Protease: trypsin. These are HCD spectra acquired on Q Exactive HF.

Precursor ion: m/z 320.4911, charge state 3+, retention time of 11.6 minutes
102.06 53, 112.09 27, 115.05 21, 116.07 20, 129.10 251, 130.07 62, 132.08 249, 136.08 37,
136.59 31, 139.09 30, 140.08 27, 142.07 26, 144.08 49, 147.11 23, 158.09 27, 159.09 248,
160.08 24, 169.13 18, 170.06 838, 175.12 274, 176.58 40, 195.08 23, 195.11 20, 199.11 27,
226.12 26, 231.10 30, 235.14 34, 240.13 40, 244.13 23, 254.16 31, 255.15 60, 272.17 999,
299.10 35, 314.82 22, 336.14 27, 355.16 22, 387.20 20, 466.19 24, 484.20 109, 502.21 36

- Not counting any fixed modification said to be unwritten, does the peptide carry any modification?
  No, none.

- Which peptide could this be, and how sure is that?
  WEEKDPR, probable

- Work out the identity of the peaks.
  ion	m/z
imm E	102.06
imm R-NH3	112.09
y2²⁺	136.59
y1-NH3	158.09
imm W	159.09
y1	175.12
int KD	244.13
y2-H2O	254.16
y2-NH3	255.15
y2	272.17
precursor-NH3³⁺	314.82
b5-NH3²⁺	336.14
y3	387.20
int EEKD	502.21

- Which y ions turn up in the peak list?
  y1, y2 and y3.